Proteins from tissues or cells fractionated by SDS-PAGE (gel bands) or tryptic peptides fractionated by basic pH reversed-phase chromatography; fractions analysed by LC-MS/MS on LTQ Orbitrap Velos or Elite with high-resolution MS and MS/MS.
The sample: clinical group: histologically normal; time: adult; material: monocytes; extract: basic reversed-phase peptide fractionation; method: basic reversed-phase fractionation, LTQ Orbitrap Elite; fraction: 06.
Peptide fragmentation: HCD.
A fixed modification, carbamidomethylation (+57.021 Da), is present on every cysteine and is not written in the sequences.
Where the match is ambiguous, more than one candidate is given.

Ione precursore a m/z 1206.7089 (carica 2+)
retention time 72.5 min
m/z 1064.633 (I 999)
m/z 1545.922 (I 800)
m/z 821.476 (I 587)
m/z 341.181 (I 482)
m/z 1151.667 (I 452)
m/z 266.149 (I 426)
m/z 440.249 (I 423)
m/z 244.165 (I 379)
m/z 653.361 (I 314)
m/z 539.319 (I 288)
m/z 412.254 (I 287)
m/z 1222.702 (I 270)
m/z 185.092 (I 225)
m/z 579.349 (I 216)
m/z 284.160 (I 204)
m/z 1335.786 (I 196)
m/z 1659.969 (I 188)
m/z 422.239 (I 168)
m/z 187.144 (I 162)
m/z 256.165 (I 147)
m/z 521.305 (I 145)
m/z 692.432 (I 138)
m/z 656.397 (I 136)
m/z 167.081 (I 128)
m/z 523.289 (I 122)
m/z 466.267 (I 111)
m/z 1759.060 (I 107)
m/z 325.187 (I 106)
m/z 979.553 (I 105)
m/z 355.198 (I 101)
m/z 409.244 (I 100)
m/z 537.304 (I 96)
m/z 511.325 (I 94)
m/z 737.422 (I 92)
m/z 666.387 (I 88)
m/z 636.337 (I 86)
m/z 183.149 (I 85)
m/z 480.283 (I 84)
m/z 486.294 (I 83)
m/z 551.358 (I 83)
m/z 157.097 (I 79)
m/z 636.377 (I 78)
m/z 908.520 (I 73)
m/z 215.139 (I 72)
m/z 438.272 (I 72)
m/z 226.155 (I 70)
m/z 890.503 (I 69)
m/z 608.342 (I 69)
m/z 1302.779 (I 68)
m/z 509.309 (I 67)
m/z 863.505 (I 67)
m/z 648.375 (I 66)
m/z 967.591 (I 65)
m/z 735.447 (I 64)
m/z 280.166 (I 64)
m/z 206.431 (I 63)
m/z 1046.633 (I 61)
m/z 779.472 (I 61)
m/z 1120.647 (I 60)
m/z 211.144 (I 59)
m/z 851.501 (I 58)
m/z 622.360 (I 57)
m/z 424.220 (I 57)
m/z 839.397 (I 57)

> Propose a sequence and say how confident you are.
TIPSVGVVNPILASPPTLGLLEPK, 0.99

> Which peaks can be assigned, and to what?
1064.633 (y10), 1545.922 (y15), 821.476 (y16-H2O²⁺), 341.181 (int. PSVG), 1151.667 (y11), 266.149 (int. PSV-H2O), 440.249 (int. PSVGV), 244.165 (y2), 539.319 (int. PSVGVV), 1222.702 (y12), 185.092 (int. PS), 579.349 (int. PILASP), 284.160 (int. PSV), 1335.786 (y13), 1659.969 (y16), 187.144 (a2), 256.165 (int. VGV), 656.397 (y6), 167.081 (int. PS-H2O), 466.267 (int. PPTLG), 325.187 (int. NPI), 355.198 (y3-H2O), 409.244 (int. PPTL), 537.304 (b6-H2O), 183.149 (int. IP-CO), 480.283 (b5-H2O), 486.294 (y4), 157.097 (int. VG), 636.377 (b7-H2O), 215.139 (b2), 438.272 (int. NPIL), 226.155 (y2-H2O), 735.447 (b8-H2O), 1046.633 (y10-H2O), 211.144 (int. IP)